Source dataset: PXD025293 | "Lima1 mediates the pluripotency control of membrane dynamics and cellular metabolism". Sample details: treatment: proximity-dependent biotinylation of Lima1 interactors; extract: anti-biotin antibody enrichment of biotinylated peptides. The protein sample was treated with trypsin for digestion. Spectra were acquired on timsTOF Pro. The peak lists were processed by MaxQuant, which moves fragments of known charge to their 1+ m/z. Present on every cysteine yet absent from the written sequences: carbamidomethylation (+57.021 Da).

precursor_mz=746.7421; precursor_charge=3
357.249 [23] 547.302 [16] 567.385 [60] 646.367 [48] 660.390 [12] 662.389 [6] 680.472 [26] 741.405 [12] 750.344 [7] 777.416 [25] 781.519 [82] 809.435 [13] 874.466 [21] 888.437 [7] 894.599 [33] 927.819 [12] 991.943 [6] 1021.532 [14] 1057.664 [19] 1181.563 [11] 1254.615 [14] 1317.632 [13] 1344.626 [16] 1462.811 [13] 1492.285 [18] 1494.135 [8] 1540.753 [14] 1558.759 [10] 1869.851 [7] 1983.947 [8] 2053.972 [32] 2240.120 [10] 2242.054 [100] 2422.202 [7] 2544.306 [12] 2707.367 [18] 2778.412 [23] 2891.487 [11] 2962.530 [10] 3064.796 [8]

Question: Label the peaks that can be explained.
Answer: 781.519 y(7) | 567.385 y(5) | 894.599 y(8) | 680.472 y(6) | 777.416 b(7) | 357.249 y(3) | 874.466 b(8) | 1057.664 y(9) | 1344.626 b(11) | 1021.532 b(9) | 1540.753 b(13)-18 | 1181.563 b(10) | 1558.759 b(13) | 662.389 b(6)

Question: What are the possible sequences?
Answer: KVSVTFDPFCYLTLPLPLK, 0.99

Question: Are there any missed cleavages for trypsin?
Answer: 1 missed, following K1.

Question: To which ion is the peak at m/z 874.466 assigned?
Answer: That's b(8) at m/z 874.466, in other words the first 8 residues (KVSVTFDP), charge 1+.

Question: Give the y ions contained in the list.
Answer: y3, y5, y6, y7, y8 and y9.

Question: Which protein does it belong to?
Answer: Ubiquitin carboxyl-terminal hydrolase 4 (Usp4, P35123), residues 466 to 484.